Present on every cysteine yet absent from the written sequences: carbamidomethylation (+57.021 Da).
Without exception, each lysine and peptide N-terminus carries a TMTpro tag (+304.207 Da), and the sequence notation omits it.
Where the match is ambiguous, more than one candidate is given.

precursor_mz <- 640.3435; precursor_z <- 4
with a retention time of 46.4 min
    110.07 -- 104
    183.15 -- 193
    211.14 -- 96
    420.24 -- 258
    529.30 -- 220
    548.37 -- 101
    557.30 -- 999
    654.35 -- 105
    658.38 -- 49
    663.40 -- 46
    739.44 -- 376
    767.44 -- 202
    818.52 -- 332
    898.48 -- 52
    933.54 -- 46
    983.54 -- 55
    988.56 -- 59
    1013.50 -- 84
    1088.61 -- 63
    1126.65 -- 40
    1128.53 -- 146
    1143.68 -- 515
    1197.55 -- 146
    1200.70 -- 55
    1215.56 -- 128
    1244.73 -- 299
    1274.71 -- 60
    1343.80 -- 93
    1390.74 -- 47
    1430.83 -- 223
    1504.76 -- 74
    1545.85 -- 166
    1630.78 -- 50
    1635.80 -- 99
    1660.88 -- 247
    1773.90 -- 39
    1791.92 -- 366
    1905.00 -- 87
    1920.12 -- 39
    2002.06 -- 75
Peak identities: 548.37 = y2; 818.52 = y4; 933.54 = y5; 1143.68 = y7; 1244.73 = y8; 1343.80 = y9; 1430.83 = y10; 1545.85 = y11; 1660.88 = y12; 1791.92 = y13; 1905.00 = y14; 2002.06 = y15; 420.24 = b1; 557.30 = b2; 654.35 = b3; 767.44 = b4; 898.48 = b5; 1013.50 = b6; 1128.53 = b7; 1215.56 = b8; 1126.65 = y7-NH3; 663.40 = y9-H2O^2; 1773.90 = y13-H2O; 1197.55 = b8-H2O; 529.30 = a2; 739.44 = a4; 183.15 = internal PL-CO; 211.14 = internal PL; 110.07 = immonium H
Top candidate: DHPLMDDSVTPIDNRPK
Est. probability: 99%
Formula: C98[13C]14H182N26[15N]4O35S
Precursor error: -0.3 ppm
Share of listed intensity explained: 90%
Bond coverage: 13 of 16
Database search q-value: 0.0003

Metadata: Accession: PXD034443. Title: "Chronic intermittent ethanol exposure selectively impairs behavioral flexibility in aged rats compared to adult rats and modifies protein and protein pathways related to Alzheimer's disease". Origin (species): Rattus norvegicus. Experimental condition: material: hippocampus; time: young adult (8 weeks old at start); tmt mix: ethanol gavage and water gavage rats; fraction: 18. Digested with trypsin. Acquisition instrument: Q Exactive HF.